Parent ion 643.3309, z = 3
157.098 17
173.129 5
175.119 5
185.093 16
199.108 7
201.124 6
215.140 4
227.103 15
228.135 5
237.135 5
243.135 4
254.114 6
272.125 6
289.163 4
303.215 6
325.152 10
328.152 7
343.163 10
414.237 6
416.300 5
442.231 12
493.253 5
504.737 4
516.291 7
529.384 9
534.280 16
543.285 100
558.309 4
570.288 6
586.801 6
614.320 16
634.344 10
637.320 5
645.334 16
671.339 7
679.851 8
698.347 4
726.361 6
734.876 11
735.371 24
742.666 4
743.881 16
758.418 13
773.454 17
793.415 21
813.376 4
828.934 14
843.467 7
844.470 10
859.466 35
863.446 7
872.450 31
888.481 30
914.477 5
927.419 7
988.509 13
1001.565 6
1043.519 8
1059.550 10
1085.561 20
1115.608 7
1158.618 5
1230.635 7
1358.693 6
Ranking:
* SPSAVQQDNLDEDLIRK	very high
Molecular formula: C80H134N24O31
Error: +3.2 ppm
Bonds covered: 14 of 16
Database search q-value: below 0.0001
Taxon: Cricetulus griseus
Annotated peaks: {"157.098": "a(2)", "185.093": "b(2)", "228.135": "int. VQ", "254.114": "b(3)-H2O", "272.125": "b(3)", "303.215": "y(2)", "325.152": "b(4)-H2O", "343.163": "b(4)", "414.237": "a(5)", "416.300": "y(3)", "442.231": "b(5)", "529.384": "y(4)", "558.309": "y(9)++", "570.288": "b(6)", "614.320": "y(16)+++", "671.339": "y(11)-NH3++", "679.851": "y(11)++", "698.347": "b(7)", "734.876": "y(12)-H2O++", "735.371": "y(12)-NH3++", "743.881": "y(12)++", "773.454": "y(6)", "793.415": "y(13)++", "813.376": "b(8)", "828.934": "y(14)++", "863.446": "y(15)-H2O++", "872.450": "y(15)++", "888.481": "y(7)", "927.419": "b(9)", "1001.565": "y(8)", "1115.608": "y(9)", "1230.635": "y(10)", "1358.693": "y(11)"}
Further peaks fit a co-eluting peptide: LSPETLEQVNR (2+), giving y(1) 175.119, b(2) 201.124, y(2) 289.163, y(4) 516.291, y(5) 645.334, y(6) 758.418, y(7) 859.466, y(8) 988.509, y(9) 1085.561

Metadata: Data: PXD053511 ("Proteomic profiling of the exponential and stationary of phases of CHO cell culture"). Organism(s): Cricetulus griseus. Recorded for this sample: strain: CHO-K1GS (non-antibody producing); material: cell pellet; medium: CD FortiCHO with 4 mM L-glutamine; treatment: cycloheximide before harvest; dose: 100 µg/ml for 5 min; time: 96 h (exponential phase). Proteolytic enzyme: trypsin. Instrument: Orbitrap Eclipse; fragmentation: HCD.